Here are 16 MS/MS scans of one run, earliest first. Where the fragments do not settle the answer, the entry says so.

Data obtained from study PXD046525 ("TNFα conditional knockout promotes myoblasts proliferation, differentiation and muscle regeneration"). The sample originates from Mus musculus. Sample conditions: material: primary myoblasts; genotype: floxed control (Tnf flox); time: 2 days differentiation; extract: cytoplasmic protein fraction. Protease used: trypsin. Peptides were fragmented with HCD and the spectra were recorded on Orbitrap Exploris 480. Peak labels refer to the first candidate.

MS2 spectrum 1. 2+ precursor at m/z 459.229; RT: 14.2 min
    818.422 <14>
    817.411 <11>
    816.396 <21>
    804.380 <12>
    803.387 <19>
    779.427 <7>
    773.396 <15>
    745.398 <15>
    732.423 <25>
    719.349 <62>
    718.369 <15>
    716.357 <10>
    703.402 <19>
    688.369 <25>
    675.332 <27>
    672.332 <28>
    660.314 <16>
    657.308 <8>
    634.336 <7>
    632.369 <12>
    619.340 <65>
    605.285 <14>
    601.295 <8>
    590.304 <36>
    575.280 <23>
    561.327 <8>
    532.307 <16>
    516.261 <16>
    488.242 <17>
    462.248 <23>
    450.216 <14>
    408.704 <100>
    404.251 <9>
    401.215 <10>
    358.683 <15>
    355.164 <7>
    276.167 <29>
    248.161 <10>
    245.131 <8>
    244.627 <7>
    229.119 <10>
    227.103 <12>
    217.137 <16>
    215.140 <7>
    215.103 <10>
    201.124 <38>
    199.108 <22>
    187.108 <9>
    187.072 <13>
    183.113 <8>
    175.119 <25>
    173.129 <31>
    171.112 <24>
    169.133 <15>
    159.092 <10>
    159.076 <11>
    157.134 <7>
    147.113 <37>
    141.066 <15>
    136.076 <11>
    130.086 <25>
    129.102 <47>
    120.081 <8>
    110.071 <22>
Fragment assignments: 159.092 immonium W, 171.112 a2, 175.119 y1, 199.108 b2, 276.167 y2, 355.164 internal PEQ, 408.704 y6++, 462.248 y3, 590.304 y4, 719.349 y5, 816.396 y6
Proposed peptide: TPEQWTR
Confidence: almost certain

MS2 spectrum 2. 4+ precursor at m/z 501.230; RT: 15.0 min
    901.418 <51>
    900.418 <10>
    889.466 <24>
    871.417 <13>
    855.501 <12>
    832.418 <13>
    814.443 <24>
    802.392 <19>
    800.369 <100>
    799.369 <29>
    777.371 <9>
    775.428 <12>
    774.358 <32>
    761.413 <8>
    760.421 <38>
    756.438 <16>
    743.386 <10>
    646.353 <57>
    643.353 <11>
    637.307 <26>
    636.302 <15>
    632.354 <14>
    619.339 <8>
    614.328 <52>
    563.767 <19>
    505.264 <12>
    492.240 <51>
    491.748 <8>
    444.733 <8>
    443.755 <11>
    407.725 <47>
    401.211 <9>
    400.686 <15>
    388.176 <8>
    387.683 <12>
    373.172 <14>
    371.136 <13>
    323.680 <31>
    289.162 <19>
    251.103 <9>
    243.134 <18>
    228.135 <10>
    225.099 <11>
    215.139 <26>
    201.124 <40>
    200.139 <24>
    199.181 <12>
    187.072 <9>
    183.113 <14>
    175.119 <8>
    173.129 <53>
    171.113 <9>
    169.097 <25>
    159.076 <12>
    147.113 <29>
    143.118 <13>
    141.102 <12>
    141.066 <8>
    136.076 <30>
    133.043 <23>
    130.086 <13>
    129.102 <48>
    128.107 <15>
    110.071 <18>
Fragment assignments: 110.071 immonium H, 129.102 y1-H2O, 130.086 y1-NH3, 147.113 y1, 373.172 b7++, 563.767 y10++, 871.417 y7
Proposed peptide: GQHEVHGMPSAN(deam)AHNTWK
Confidence: less likely
Other candidates: GQHEVHGMPSANAHN(deam)TWK (less likely)

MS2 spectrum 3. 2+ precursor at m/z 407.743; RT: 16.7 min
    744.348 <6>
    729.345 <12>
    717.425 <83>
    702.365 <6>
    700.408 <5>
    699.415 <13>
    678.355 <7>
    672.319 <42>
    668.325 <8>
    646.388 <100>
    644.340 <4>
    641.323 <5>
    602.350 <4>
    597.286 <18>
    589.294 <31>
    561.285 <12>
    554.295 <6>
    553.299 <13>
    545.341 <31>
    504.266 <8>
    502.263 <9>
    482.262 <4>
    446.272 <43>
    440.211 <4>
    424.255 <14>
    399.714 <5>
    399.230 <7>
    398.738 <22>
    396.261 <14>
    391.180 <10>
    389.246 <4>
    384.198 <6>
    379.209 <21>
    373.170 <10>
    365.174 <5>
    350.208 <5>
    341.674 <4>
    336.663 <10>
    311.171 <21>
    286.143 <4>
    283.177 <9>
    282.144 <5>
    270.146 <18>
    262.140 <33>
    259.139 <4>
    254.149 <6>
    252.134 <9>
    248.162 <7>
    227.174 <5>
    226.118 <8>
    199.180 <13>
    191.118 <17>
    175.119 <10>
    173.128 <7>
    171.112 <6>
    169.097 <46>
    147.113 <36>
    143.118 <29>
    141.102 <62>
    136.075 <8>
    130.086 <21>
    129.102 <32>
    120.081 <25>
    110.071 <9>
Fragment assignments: 141.102 a2, 143.118 internal GL-CO, 169.097 b2, 171.112 internal GL, 175.119 y1, 252.134 b3-H2O, 259.139 y2-NH3, 270.146 b3, 350.208 y7-H2O++, 389.246 y3, 398.738 p-H2O++, 399.230 p-NH3++, 446.272 y4, 545.341 y5, 646.388 y6, 699.415 y7-H2O, 717.425 y7
Proposed peptide: PATVGLTR
Confidence: almost certain

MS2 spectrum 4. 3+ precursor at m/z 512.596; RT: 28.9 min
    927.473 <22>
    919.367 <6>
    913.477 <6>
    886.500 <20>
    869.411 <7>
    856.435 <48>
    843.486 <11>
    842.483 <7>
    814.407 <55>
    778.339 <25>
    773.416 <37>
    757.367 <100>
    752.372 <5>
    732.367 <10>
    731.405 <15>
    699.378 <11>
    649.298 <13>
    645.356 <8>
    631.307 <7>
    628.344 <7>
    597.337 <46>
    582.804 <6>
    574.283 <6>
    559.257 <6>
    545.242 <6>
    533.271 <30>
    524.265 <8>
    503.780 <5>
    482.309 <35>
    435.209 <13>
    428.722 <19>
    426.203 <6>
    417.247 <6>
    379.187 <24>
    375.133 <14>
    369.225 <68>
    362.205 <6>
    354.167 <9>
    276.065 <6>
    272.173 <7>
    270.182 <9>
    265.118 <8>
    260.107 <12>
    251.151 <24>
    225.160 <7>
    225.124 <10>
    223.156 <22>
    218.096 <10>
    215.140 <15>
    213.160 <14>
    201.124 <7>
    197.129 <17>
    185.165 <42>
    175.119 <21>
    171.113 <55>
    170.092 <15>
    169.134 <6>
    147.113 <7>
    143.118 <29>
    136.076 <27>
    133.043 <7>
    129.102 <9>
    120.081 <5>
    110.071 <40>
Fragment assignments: 110.071 immonium H, 129.102 y1-H2O, 147.113 y1, 215.140 a2, 225.124 b2-H2O, 354.167 b3-H2O, 362.205 y3, 426.203 y8-H2O++, 435.209 y8++, 524.265 y10-H2O++, 533.271 y10++, 574.283 y5, 582.804 y11++, 631.307 y6, 869.411 y8
Proposed peptide: ELEVPVHTGPN(deam)SQK
Confidence: highly likely

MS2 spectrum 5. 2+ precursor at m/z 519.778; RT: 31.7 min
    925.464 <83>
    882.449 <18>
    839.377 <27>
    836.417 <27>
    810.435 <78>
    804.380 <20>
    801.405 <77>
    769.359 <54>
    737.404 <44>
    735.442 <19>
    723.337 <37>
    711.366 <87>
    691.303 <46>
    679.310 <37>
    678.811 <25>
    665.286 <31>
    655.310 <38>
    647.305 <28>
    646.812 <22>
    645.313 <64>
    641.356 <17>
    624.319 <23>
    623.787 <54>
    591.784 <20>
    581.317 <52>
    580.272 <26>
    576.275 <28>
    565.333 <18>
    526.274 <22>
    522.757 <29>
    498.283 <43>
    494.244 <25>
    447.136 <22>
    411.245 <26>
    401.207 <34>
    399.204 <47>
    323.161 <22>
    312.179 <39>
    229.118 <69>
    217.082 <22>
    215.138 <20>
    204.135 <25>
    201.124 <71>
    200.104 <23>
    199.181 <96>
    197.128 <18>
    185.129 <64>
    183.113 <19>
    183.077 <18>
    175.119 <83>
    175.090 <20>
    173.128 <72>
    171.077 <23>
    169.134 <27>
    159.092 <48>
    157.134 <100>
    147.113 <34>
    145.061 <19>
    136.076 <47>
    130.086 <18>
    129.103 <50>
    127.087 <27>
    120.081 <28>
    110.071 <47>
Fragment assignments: 129.103 y1-H2O, 130.086 y1-NH3, 136.076 immonium Y, 147.113 y1, 201.124 a2, 229.118 b2, 647.305 b6-H2O, 711.366 y6, 810.435 y7, 925.464 y8
Proposed peptide: IDVSYSNIK
Confidence: almost certain

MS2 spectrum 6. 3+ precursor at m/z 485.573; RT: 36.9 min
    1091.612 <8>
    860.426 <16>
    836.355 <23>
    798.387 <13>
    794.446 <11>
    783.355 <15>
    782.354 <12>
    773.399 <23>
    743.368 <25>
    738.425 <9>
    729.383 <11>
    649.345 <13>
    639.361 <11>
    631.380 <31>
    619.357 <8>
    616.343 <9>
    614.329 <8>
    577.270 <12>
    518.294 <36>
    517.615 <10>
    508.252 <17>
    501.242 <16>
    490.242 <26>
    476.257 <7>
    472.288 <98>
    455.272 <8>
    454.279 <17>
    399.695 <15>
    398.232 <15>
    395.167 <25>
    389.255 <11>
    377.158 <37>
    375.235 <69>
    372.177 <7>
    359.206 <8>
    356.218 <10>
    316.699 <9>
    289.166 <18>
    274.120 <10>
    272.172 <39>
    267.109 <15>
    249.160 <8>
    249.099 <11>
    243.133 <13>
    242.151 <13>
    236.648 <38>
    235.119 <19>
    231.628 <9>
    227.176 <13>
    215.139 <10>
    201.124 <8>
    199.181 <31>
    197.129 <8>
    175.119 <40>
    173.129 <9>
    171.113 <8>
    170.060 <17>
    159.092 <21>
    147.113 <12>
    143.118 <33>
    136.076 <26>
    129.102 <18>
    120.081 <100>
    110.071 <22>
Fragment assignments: 110.071 immonium H, 120.081 immonium F, 173.129 internal IS-CO, 175.119 y1, 201.124 internal IS, 236.648 y4++, 242.151 internal QI, 249.099 b2-H2O, 267.109 b2, 375.235 y3, 377.158 b3-H2O, 395.167 b3, 454.279 y4-H2O, 472.288 y4, 490.242 b4-H2O, 508.252 b4, 577.270 b5-H2O, 619.357 y5, 773.399 y7, 836.355 b8, 860.426 y8
Proposed peptide: EHQISSGD(-h2o)FPSLR
Confidence: more likely than not
Other candidates: EHQISS(-h2o)GDFPSLR (less likely)

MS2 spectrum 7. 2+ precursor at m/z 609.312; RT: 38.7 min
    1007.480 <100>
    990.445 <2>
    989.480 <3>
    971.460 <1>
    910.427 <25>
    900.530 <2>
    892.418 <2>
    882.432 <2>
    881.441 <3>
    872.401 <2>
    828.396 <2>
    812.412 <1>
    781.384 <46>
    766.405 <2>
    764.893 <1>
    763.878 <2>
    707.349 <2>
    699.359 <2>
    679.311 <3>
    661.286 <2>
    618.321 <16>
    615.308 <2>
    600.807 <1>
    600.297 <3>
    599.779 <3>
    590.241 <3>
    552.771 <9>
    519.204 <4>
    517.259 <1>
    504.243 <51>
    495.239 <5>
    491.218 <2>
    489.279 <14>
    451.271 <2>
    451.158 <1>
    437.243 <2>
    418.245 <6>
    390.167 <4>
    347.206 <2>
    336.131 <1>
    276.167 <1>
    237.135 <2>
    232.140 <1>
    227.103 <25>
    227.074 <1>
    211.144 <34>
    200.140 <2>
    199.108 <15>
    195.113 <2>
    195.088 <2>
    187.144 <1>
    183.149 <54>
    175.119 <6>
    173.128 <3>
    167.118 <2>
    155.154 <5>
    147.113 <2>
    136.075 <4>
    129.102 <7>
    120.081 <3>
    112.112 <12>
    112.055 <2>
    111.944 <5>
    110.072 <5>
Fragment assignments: 112.112 a1, 136.075 immonium Y, 175.119 y1, 183.149 a2, 199.108 internal PE-CO, 211.144 b2, 227.103 internal PE, 276.167 y2, 347.206 y3, 390.167 internal PEY, 418.245 y4, 437.243 b4, 489.279 y5, 495.239 y9-H2O++, 504.243 y9++, 618.321 y6, 661.286 internal PEYEAA, 781.384 y7, 892.418 y8-H2O, 910.427 y8, 990.445 y9-NH3, 1007.480 y9
Proposed peptide: (+26)-LAPEYEAAATR
Confidence: about even

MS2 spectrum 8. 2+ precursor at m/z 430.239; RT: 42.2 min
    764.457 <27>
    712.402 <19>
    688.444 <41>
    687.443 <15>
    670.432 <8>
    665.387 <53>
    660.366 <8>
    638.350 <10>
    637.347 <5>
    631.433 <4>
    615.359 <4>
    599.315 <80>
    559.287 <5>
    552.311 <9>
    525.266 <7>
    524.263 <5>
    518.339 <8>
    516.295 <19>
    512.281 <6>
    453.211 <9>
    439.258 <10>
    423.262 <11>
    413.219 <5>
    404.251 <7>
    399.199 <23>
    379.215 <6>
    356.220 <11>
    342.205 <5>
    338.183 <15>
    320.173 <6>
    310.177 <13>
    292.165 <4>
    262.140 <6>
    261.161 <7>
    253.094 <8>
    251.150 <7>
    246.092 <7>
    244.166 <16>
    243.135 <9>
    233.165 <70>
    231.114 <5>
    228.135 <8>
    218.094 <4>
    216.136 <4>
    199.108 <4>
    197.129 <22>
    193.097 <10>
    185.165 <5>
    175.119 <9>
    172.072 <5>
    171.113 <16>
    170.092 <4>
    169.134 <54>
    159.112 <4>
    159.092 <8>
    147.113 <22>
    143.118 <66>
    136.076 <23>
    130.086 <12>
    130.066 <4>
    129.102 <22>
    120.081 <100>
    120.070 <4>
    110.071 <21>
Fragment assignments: 110.071 immonium H, 120.081 immonium F, 129.102 y1-H2O, 130.086 y1-NH3, 147.113 y1, 233.165 a2, 261.161 b2, 262.140 y2, 320.173 internal SIH-H2O, 338.183 internal SIH, 399.199 y3, 453.211 internal SIHD, 512.281 y4, 599.315 y5, 712.402 y6
Proposed peptide: FISIHDK
Confidence: almost certain

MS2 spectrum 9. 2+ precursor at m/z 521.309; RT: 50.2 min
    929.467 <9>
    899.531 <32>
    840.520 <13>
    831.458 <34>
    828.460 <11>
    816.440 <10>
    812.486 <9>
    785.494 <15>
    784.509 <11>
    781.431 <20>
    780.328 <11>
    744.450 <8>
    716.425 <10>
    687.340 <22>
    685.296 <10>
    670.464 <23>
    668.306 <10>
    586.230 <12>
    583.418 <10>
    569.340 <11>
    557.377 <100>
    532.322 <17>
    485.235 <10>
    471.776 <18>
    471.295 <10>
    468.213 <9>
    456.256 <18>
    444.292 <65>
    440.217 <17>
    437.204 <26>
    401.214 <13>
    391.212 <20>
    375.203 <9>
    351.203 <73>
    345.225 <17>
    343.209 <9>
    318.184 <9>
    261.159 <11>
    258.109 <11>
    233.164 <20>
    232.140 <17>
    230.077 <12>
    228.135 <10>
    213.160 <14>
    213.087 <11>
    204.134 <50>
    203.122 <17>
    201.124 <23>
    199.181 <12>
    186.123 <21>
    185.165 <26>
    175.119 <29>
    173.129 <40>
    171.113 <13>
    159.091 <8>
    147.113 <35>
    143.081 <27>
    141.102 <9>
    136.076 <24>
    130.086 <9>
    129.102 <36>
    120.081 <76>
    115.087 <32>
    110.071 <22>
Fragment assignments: 115.087 a2, 143.081 b2, 175.119 y1, 232.140 y2, 258.109 b3, 345.225 y3, 444.292 y4, 468.213 b5-NH3, 485.235 b5, 557.377 y5, 670.464 y6, 784.509 y7, 899.531 y8
Proposed peptide: AAN(deam)NLIVLGR
Confidence: highly likely

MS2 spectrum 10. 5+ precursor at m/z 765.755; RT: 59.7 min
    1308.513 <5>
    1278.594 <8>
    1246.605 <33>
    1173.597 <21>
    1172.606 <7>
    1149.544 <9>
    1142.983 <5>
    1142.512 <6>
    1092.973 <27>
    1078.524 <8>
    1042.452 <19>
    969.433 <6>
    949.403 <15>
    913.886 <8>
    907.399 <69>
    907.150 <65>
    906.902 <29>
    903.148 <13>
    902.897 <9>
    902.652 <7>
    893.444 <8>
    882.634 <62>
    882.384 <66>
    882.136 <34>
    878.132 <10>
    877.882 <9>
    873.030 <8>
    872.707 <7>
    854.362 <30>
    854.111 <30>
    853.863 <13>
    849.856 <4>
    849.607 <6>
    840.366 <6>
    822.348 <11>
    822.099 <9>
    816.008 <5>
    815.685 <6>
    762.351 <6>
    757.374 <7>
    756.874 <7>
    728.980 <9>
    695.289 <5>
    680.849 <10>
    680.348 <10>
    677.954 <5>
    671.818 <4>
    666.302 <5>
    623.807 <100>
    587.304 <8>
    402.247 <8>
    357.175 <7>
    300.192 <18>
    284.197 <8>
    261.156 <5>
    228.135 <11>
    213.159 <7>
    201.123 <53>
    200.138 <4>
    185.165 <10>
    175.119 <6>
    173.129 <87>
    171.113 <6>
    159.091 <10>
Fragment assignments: 159.091 immonium W, 173.129 a2, 175.119 y1, 201.123 b2, 300.192 b3, 402.247 y3, 695.289 y15+++, 728.980 y16+++, 762.351 p-NH3^5, 840.366 y6, 872.707 y20+++, 913.886 y13++, 949.403 y14++, 1042.452 y15++, 1092.973 y16++, 1142.512 y17++
Proposed peptide: SLVLQRPQTWGDC(cam)VTWAC(cam)HHWHTQYC(cam)N(deam)NIR
Confidence: highly likely

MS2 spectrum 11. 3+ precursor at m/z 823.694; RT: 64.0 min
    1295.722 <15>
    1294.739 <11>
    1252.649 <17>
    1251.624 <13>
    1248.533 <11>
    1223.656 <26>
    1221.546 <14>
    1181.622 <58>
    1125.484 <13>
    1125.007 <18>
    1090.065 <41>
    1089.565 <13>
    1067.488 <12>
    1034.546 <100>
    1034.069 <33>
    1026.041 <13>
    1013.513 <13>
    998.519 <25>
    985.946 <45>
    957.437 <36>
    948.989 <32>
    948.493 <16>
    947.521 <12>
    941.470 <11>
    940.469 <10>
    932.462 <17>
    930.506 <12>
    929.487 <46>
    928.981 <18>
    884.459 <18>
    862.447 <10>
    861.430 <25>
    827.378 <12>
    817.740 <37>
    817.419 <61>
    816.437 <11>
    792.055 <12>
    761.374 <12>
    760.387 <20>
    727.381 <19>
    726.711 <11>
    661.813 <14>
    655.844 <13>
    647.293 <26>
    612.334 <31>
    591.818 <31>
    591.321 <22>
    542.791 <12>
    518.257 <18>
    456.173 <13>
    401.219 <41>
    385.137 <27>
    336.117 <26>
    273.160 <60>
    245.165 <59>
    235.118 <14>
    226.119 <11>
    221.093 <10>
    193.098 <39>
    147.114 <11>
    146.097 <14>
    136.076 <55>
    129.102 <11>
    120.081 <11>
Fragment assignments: no ion series assigned
Proposed peptide: not identified

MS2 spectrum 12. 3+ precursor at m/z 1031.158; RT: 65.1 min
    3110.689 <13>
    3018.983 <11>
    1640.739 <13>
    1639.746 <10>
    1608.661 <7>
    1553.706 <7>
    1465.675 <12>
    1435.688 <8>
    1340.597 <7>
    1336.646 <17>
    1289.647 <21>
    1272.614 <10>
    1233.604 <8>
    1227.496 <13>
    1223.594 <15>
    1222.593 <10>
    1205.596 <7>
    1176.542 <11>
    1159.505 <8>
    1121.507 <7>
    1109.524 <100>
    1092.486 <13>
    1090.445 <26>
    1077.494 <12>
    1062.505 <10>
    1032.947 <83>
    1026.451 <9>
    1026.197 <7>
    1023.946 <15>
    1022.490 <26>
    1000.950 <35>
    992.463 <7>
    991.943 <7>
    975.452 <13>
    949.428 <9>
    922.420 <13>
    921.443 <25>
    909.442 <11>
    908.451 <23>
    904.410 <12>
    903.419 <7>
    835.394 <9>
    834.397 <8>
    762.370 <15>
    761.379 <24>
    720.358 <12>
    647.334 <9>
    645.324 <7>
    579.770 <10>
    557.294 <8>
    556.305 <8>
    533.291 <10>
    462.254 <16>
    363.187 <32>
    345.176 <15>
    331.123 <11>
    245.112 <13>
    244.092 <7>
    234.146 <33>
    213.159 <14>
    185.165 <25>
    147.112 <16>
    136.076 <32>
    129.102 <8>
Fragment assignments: 129.102 y1-H2O, 136.076 immonium Y, 147.112 y1, 185.165 a2, 213.159 b2, 234.146 y2, 244.092 internal N(deam)Q, 331.123 internal SEN, 345.176 y3-H2O, 363.187 y3, 462.254 y4, 533.291 y5, 557.294 b5, 647.334 y6, 720.358 b6, 761.379 y7, 834.397 b7, 903.419 b8-H2O, 904.410 b8-NH3, 908.451 y8, 921.443 b8, 1022.490 y9, 1077.494 y20-NH3++, 1092.486 y10-NH3, 1109.524 y10, 1159.505 b11-NH3, 1176.542 b11, 1205.596 y11-NH3, 1222.593 y11, 1223.594 y11 13C, 1272.614 b12-NH3, 1289.647 b12, 1336.646 y12, 1435.688 b13-NH3, 1465.675 y13, 1639.746 y15, 1640.739 y15 13C
Proposed peptide: VITN(deam)QYNSPTGLYSSENISNFNNAVESK
Confidence: highly likely
Other candidates: VITNQ(deam)YNSPTGLYSSENISNFNNAVESK (less likely)

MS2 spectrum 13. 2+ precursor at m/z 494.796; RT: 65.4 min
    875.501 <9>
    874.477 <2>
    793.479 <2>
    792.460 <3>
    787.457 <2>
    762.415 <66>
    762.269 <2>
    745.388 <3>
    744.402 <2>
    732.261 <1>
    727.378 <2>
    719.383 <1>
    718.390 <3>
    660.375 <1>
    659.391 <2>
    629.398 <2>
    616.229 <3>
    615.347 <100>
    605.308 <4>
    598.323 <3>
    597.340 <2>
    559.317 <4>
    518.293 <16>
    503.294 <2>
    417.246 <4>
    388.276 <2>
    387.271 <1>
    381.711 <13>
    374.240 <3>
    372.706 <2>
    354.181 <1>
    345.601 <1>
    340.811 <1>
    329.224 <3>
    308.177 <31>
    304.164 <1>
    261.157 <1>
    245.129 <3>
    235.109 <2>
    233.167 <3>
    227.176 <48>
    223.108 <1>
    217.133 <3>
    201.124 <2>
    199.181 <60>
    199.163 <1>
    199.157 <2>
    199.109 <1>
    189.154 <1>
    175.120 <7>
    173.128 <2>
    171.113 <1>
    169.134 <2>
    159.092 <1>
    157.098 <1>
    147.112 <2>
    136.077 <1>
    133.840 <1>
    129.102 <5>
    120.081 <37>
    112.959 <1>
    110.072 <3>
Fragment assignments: 120.081 immonium F, 171.113 internal PT-CO, 175.120 y1, 199.109 internal PT, 199.181 a2, 217.133 internal FP-CO, 227.176 b2, 245.129 internal FP, 304.164 y2, 308.177 y5++, 372.706 y6-H2O++, 374.240 b3, 381.711 y6++, 417.246 y3, 518.293 y4, 597.340 y5-H2O, 598.323 y5-NH3, 615.347 y5, 744.402 y6-H2O, 745.388 y6-NH3, 762.415 y6, 875.501 y7
Proposed peptide: LLFPTIER
Confidence: almost certain

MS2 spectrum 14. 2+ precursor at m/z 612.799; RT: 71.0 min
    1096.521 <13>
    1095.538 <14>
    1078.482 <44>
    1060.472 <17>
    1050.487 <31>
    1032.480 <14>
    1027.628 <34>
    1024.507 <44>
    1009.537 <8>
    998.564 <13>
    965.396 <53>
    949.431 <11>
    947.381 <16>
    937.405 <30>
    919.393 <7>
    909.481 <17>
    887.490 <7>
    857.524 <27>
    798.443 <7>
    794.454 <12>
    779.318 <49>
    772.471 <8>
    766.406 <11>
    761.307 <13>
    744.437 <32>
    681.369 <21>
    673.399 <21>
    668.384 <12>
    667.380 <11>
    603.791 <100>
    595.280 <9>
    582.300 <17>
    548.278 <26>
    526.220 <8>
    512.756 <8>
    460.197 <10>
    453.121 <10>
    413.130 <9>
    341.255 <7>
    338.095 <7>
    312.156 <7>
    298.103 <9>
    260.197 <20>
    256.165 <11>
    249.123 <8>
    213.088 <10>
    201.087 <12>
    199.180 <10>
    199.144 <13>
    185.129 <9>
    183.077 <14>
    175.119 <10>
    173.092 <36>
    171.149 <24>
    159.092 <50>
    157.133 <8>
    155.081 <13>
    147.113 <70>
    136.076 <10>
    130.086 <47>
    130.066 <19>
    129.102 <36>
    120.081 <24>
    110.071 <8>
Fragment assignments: 129.102 y1-H2O, 130.086 y1-NH3, 147.113 y1, 159.092 immonium W, 173.092 a2, 183.077 b2-H2O, 201.087 b2, 260.197 y2, 338.095 b3, 453.121 b4, 512.756 y8++, 548.278 y9++, 603.791 p-H2O++, 761.307 b7-H2O, 772.471 y6, 779.318 b7, 887.490 y7, 937.405 a8, 947.381 b8-H2O, 965.396 b8, 1024.507 y8, 1050.487 a9, 1060.472 b9-H2O, 1078.482 b9, 1095.538 y9
Proposed peptide: EADDIVNWLK, carrying a sodium ion in place of a proton (+21.982 Da) at an undetermined site
Confidence: highly likely

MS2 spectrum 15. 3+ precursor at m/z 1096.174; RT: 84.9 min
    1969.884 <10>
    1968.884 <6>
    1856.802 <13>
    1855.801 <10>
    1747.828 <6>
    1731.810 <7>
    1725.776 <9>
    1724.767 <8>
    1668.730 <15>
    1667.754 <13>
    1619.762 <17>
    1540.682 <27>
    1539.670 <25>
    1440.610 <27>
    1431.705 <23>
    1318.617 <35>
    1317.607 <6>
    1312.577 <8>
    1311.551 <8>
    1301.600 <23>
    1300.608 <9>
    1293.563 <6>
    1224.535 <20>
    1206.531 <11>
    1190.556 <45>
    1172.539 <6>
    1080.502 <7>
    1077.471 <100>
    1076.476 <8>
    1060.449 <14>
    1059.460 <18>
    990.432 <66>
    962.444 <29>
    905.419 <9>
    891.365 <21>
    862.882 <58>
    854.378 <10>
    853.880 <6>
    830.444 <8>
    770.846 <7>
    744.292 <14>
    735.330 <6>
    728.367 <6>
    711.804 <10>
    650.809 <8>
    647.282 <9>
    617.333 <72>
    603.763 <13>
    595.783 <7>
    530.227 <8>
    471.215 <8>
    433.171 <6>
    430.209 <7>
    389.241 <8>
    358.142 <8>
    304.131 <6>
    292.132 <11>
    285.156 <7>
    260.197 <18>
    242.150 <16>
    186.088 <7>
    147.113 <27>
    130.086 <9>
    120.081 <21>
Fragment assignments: 120.081 immonium F, 130.086 y1-NH3, 147.113 y1, 186.088 internal QG, 242.150 internal IQ, 260.197 y2, 285.156 internal VQG, 358.142 internal PME, 389.241 y3, 430.209 internal QGMI, 530.227 b10-H2O++, 595.783 y10++, 603.763 b11-H2O++, 617.333 y5, 647.282 b12-H2O++, 650.809 y11-H2O++, 711.804 b13-H2O++, 728.367 y6-NH3, 744.292 b7, 853.880 b16-H2O++, 854.378 b16-H2O++ 13C, 862.882 b16++, 891.365 b8, 905.419 y7, 962.444 y8, 990.432 b9, 1059.460 b10-H2O, 1060.449 y9-NH3, 1077.471 b10, 1172.539 y10-H2O, 1190.556 y10, 1206.531 b11-H2O, 1224.535 b11, 1293.563 b12-H2O, 1300.608 y11-H2O, 1301.600 y11-NH3, 1318.617 y11, 1431.705 y12, 1440.610 b13, 1539.670 b14, 1540.682 b14 13C, 1619.762 y14, 1724.767 b16, 1725.776 b16 13C, 1747.828 y15, 1855.801 b17, 1856.802 b17 13C, 1968.884 b18, 1969.884 b18 13C
Proposed peptide: HGFETGDFVSFSEVQGMIQLN(deam)GC(cam)QPMEIK
Confidence: highly likely

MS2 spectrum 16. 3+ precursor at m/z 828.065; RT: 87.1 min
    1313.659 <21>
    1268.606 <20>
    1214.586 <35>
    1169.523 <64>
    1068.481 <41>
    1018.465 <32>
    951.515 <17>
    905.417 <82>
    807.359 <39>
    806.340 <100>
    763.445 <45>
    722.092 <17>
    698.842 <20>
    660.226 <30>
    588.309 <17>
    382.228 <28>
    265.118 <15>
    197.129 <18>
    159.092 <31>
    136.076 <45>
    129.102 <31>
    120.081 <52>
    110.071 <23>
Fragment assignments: 120.081 immonium F, 136.076 immonium Y, 159.092 immonium W, 197.129 internal PV, 265.118 internal TY, 588.309 y5, 698.842 b13-H2O++, 806.340 y7, 905.417 y8, 1018.465 b9, 1068.481 y9, 1169.523 y10, 1214.586 b11, 1268.606 y11, 1313.659 b12
Proposed peptide: KEPGAFDWSPVVTYVCDLEGNR
Confidence: highly likely